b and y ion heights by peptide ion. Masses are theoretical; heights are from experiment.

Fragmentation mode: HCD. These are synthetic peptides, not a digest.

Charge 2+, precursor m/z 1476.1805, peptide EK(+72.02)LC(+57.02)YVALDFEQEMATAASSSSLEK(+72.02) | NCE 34
330.166[100] [b2]
443.250[68] [b3]
865.412[92] [b6]
880.426[24] [y8]
936.450[76] [b7]
1052.511[22] [y10]
1640.732[22] [y15]
1697.773[22] [b13]
1787.800[21] [y16]
1902.827[30] [y17]

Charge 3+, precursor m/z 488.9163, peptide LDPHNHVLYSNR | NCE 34
175.119[29] [y1]
229.118[18] [b2]
270.132[1] [y4^2]
289.162[7] [y2]
326.674[1] [y5^2]
376.194[30] [y3]
407.204[2] [b7^2]
444.738[11] [y7^2]
463.230[1] [b4]
539.257[100] [y4]
652.341[95] [y5]
676.329[1] [y11^2]
751.410[40] [y6]
888.469[40] [y7]

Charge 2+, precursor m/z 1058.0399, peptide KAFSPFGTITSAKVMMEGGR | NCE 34
175.119[53] [y1]
200.139[10] [b2]
232.140[12] [y2]
289.162[82] [y3]
418.204[51] [y4]
549.245[57] [y5]
680.285[100] [y6]
779.354[97] [y7]

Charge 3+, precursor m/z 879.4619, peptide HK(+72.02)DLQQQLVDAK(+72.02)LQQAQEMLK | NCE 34
147.113[45] [y1]
260.197[27] [y2]
338.182[25] [b2]
347.680[33] [b5^2]
391.237[27] [y3]
411.709[49] [b6^2]
453.209[20] [b3]
475.738[48] [b7^2]
520.280[30] [y4]
532.280[21] [b8^2]
566.293[39] [b4]
581.814[14] [b9^2]
648.339[26] [y5]
694.352[100] [b5]
719.376[52] [y6]
822.410[45] [b6]
847.434[55] [y7]
950.469[82] [b7]
975.493[56] [y8]
1063.553[76] [b8]
1088.577[75] [y9]
1162.621[38] [b9]
1277.648[20] [b10]
1288.693[26] [y10]
1348.686[51] [b11]
1359.730[20] [y11]
1474.757[43] [y12]
1548.802[13] [b12]
1573.825[13] [y13]
1661.886[12] [b13]

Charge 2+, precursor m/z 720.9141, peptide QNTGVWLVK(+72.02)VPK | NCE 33
147.113[24] [y1]
243.109[25] [b2]
244.166[100] [y2]
343.234[22] [y3]
344.156[6] [b3]
401.178[7] [b4]
500.246[3] [b5]
543.350[27] [y4]
642.419[32] [y5]
755.503[34] [y6]
898.478[4] [b8]
941.582[58] [y7]
1040.650[10] [y8]
1097.672[19] [y9]
1198.719[14] [y10]
1312.762[3] [y11]

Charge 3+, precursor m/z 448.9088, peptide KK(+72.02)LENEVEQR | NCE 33
175.119[29] [y1]
216.614[1] [y3^2]
266.148[2] [y4^2]
286.176[1] [b4^2]
303.178[59] [y2]
329.218[15] [b2]
343.198[3] [b5^2]
407.719[5] [b6^2]
432.220[100] [y3]
442.302[13] [b3]
531.289[53] [y4]
571.345[14] [b4]
660.331[12] [y5]
685.388[12] [b5]
774.374[4] [y6]
814.430[14] [b6]